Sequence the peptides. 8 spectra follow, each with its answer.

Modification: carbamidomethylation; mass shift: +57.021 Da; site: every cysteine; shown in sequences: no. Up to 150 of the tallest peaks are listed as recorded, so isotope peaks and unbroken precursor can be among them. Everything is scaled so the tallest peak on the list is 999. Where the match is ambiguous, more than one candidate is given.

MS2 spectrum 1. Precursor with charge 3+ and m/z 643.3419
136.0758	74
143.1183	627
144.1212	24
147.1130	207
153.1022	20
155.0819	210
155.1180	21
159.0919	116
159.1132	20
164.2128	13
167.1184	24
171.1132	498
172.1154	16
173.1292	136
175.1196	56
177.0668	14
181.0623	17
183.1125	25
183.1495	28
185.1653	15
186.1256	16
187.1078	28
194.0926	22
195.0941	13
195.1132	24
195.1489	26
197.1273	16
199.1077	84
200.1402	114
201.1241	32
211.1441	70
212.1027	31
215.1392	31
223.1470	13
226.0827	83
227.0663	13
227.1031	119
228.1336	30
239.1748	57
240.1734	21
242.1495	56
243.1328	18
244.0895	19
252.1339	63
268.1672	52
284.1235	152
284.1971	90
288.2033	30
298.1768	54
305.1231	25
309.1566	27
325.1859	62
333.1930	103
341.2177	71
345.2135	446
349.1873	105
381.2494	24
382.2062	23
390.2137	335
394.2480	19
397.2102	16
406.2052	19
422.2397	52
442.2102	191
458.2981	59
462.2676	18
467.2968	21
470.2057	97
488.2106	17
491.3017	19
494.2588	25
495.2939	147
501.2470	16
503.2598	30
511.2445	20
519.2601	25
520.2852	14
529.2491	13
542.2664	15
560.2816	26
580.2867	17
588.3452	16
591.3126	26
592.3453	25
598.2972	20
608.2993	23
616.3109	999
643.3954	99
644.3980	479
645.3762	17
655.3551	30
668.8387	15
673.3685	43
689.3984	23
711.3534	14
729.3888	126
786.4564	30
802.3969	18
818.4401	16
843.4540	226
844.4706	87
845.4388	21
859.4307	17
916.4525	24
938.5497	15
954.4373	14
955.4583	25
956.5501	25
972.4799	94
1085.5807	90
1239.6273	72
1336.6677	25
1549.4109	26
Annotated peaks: 147.1130: y1, 333.1930: y2, 390.2137: y3, 519.2601: y4, 616.3109: y5, 729.3888: y6, 972.4799: y8, 1239.6273: y11, 668.8387: y12++, 171.1132: b2, 284.1971: b3, 341.2177: b4, 495.2939: b6, 592.3453: b7, 689.3984: b8, 786.4564: b9, 956.5501: b11, 501.2470: y4-H2O, 598.2972: y5-H2O, 955.4583: y8-NH3, 153.1022: b2-H2O, 938.5497: b11-H2O, 143.1183: a2, 467.2968: a6, 155.0819: internal GP, 167.1184: internal PP-CO, 183.1495: internal LP-CO, 195.1132: internal PP, 199.1077: internal PE-CO, 200.1402: internal NL-CO, 211.1441: internal LP, 212.1027: internal GPG, 215.1392: internal LE-CO, 227.1031: internal PE, 228.1336: internal NL, 243.1328: internal LE, 252.1339: internal PGP, 268.1672: internal IGP, 284.1235: internal PEG, 309.1566: internal GPGP, 325.1859: internal NLP, 349.1873: internal PGPP, 397.2102: internal PGLE, 462.2676: internal PPPGL, 470.2057: internal PEGW, 494.2588: internal PPGLE, 503.2598: internal PGPPPG, 591.3126: internal PPPGLE, 159.0919: immonium W, 144.1212: a2 13C, 172.1154: b2 13C
Ranking:
* AVIGPGPPPGLENLPEGWK, good
Protein match: Peptidase S8/S53 domain-containing protein (SMACR_00009, A0A8S8ZDY1) | Position in protein: 401-419 | Measured neutral mass: 1927.004 Da | Residues whose order the peaks leave open: A1-V2, P5-G6, G10-L11, E12-N13

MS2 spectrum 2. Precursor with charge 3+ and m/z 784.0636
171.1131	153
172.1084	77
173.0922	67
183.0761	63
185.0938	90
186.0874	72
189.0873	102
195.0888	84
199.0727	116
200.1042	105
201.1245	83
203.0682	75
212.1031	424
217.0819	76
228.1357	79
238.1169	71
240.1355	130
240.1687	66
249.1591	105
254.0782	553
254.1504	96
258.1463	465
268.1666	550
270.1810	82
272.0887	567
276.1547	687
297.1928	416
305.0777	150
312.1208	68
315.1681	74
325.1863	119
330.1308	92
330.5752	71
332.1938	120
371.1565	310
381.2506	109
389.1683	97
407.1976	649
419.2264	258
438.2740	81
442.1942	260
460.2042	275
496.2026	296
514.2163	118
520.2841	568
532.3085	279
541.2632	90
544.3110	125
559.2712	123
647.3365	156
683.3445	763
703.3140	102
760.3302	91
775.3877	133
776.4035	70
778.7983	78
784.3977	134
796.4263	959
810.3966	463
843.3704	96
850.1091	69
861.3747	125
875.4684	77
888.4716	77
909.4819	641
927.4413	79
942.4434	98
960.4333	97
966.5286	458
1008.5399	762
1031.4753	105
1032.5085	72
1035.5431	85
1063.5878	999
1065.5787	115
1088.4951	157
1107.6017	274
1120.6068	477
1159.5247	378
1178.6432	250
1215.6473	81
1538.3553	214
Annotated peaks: 276.1547: y2, 407.1976: y3, 520.2841: y4, 683.3445: y5, 796.4263: y6, 966.5286: y8, 1063.5878: y9, 1120.6068: y10, 189.0873: b2, 703.3140: b6, 760.3302: b7, 861.3747: b8, 960.4333: b9, 1031.4753: b10, 1088.4951: b11, 1159.5247: b12, 258.1463: y2-H2O, 843.3704: b8-H2O, 942.4434: b9-H2O, 171.1131: internal VA, 195.0888: internal HG, 200.1042: internal AGA, 201.1245: internal TV, 203.0682: internal SD, 212.1031: internal GPG, 228.1357: internal VAG, 268.1666: internal PGL, 325.1863: internal GPGL, 381.2506: internal PGLL, 544.3110: internal PGLLY
Ranking:
* TSDYVHGTVAGAAGPGLLYLMEK, firm
Protein match: NADH-ubiquinone oxidoreductase 21 kDa subunit (SMACR_06854, A0A8S8ZLN5) | Position in protein: 37-59 | Measured neutral mass: 2349.169 Da | Residues whose order the peaks leave open: T1-S2, D3-H6, G16-L17, E22-K23

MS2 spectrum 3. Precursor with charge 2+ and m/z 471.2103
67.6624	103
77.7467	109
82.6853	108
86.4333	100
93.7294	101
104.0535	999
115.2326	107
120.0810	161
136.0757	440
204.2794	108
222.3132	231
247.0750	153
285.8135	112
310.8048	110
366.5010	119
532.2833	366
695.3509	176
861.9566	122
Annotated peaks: 532.2833: y5, 695.3509: y6, 247.0750: b2, 104.0535: immonium M, 136.0757: immonium Y
Ranking:
* MDYGSNVR, good
Protein match: Maltose/galactoside acetyltransferase domain-containing protein (SMACR_08658, A0A8S8ZKL0) | Position in protein: 106-113 | Measured neutral mass: 940.406 Da | Residues whose order the peaks leave open: M1-D2, G4-R8

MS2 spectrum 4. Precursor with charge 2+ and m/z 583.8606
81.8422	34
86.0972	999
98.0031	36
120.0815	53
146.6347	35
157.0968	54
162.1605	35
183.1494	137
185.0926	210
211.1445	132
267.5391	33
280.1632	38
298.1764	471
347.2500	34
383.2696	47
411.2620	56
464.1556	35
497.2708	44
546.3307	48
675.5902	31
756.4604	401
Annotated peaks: 546.3307: y5, 756.4604: y7, 185.0926: b2, 298.1764: b3, 411.2620: b4, 280.1632: b3-H2O, 157.0968: a2, 383.2696: a4, 183.1494: internal PI-CO, 211.1445: internal PI, 497.2708: internal PISAQ, 86.0972: immonium L/I
Ranking:
* SPIIPISAQLK, good
Protein match: Eukaryotic translation initiation factor 2 subunit gamma (SMACR_00630, A0A8S8ZV65) | Position in protein: 261-271 | Measured neutral mass: 1165.707 Da | Residues whose order the peaks leave open: S1-P2, P5-I6, S7-K11

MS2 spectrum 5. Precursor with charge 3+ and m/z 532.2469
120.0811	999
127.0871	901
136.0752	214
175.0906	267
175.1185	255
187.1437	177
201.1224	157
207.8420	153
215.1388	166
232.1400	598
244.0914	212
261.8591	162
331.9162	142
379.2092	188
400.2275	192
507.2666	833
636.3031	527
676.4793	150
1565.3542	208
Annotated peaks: 175.1185: y1, 232.1400: y2, 379.2092: y3, 507.2666: y4, 636.3031: y5, 175.0906: a2, 187.1437: internal LT-CO, 215.1388: internal LT, 244.0914: internal NE, 120.0811: immonium F
Ranking:
* AMNELTGGNAEQFGR, good
Protein match: Epl1 protein (SMACR_08232, A0A8S8ZGS8) | Position in protein: 109-123 | Measured neutral mass: 1593.719 Da | Residues whose order the peaks leave open: A1-A10

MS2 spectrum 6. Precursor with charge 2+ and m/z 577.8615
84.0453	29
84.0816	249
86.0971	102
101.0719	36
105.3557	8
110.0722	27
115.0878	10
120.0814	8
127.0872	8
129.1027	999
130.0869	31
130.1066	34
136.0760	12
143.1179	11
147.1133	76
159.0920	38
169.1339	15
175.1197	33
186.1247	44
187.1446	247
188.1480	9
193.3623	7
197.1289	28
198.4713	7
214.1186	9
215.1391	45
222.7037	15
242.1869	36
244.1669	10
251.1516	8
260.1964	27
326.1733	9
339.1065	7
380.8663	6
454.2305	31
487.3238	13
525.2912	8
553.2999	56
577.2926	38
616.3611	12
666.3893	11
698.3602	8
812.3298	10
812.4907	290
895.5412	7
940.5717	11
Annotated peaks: 147.1133: y1, 260.1964: y2, 487.3238: y4, 616.3611: y5, 812.4907: y7, 940.5717: y8, 215.1391: b2, 895.5412: b8, 129.1027: y1-H2O, 130.0869: y1-NH3, 242.1869: y2-H2O, 197.1289: b2-H2O, 187.1446: a2, 326.1733: internal PVE, 454.2305: internal PVEQ, 553.2999: internal PVEQV, 84.0453: immonium E-H2O, 84.0816: immonium K-NH3, 86.0971: immonium L/I, 101.0719: immonium Q, 130.1066: y1-H2O 13C, 188.1480: a2 13C
Ranking:
* TLKPVEQVLK, firm
Protein match: Endoplasmic reticulum chaperone BiP (SMACR_06157, A0A8S8ZYZ2) | Position in protein: 348-357 | Measured neutral mass: 1153.708 Da | Residues whose order the peaks leave open: T1-L2, P4-V5, Q7-V8

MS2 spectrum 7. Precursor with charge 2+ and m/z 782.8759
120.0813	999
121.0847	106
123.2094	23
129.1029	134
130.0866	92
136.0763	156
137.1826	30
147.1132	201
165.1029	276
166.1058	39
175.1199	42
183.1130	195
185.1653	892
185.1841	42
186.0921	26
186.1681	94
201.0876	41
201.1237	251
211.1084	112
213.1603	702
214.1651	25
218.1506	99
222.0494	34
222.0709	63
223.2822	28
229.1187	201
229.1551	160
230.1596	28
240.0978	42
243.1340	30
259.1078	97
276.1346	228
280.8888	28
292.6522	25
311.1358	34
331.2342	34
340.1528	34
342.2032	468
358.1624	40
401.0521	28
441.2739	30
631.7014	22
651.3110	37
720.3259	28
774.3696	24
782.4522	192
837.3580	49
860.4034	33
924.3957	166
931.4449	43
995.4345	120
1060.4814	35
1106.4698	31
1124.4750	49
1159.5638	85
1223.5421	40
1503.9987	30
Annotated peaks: 147.1132: y1, 651.3110: y5, 837.3580: y7, 924.3957: y8, 995.4345: y9, 1124.4750: y10, 1223.5421: y11, 213.1603: b2, 342.2032: b3, 441.2739: b4, 129.1029: y1-H2O, 130.0866: y1-NH3, 860.4034: y8-CH4SO, 1060.4814: y10-CH4SO, 1106.4698: y10-H2O, 185.1653: a2, 774.3696: precursor-NH3++, 201.0876: internal EA, 201.1237: internal VE-CO, 211.1084: internal VE-H2O, 229.1187: internal VE, 243.1340: internal EL, 340.1528: internal EVE-H2O, 358.1624: internal EVE, 186.1681: a2 13C, 214.1651: b2 13C
Ranking:
* LVEVEASGEM(+15.99)DELK, firm
Protein match: histidine kinase (SMACR_00616, A0A8S8ZHC5) | Position in protein: 665-678 | Measured neutral mass: 1563.737 Da | Residues whose order the peaks leave open: L1-V2, G8-E9, M10-L13

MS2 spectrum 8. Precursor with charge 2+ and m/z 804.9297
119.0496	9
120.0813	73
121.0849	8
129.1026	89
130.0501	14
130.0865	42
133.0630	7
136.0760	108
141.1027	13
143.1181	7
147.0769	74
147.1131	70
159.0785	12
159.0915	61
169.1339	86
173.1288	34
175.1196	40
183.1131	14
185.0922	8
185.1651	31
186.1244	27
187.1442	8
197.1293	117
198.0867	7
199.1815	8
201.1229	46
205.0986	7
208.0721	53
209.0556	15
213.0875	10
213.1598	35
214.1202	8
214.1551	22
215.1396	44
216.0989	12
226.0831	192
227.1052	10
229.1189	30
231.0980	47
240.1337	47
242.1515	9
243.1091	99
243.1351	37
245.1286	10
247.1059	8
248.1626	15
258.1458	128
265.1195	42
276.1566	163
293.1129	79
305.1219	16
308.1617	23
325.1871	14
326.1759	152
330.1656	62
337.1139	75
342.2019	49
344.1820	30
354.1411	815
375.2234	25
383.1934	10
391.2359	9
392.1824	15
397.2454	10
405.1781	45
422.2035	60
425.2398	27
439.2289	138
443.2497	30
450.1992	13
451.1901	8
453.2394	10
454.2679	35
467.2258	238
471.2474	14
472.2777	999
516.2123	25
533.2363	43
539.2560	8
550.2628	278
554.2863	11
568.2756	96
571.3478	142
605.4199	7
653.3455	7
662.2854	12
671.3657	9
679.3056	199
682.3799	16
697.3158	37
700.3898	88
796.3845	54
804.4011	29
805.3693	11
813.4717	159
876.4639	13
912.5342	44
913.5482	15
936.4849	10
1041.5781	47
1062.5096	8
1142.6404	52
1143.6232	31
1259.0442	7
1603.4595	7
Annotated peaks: 147.1131: y1, 276.1566: y2, 375.2234: y3, 472.2777: y4, 571.3478: y5, 700.3898: y6, 813.4717: y7, 912.5342: y8, 1041.5781: y9, 1142.6404: y10, 226.0831: b2, 354.1411: b3, 467.2258: b4, 568.2756: b5, 697.3158: b6, 796.3845: b7, 129.1026: y1-H2O, 130.0865: y1-NH3, 258.1458: y2-H2O, 454.2679: y4-H2O, 682.3799: y6-H2O, 208.0721: b2-H2O, 209.0556: b2-NH3, 337.1139: b3-NH3, 450.1992: b4-NH3, 550.2628: b5-H2O, 679.3056: b6-H2O, 198.0867: a2, 439.2289: a4, 169.1339: internal VP-CO, 185.1651: internal VI-CO, 187.1442: internal IT-CO, 197.1293: internal VP, 201.1229: internal EV-CO, 213.0875: internal TE-H2O, 213.1598: internal VI, 214.1551: internal QI-CO, 215.1396: internal IT, 229.1189: internal EV, 231.0980: internal TE, 242.1515: internal QI, 243.1091: internal NQ, 243.1351: internal IE, 330.1656: internal TEV, 342.2019: internal EVI, 344.1820: internal ITE, 425.2398: internal EVPV, 443.2497: internal ITEV, 471.2474: internal EVIE
Ranking:
* (-17.03)-QNQITEVIEVPVEK, firm
Protein match: K Homology domain-containing protein (SMACR_06322, A0A8S9A2Y0) | Position in protein: 1020-1033 | Measured neutral mass: 1607.845 Da | Residues whose order the peaks leave open: Q1-N2

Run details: Material from Sordaria macrospora was analysed. Mycelium grown 3 days in BMM, biotin pulse; lysis, Strep-Tactin affinity capture of biotinylated proteins, SDS-PAGE, in-gel trypsin digestion, C18 StageTips; nanoLC C18 on Q Exactive HF, data-dependent top10 HCD; MaxQuant LFQ. Peptides were generated by digestion with trypsin. Spectra from Q Exactive HF. Fragments with a clear isotope pattern were recalculated as singly charged ions.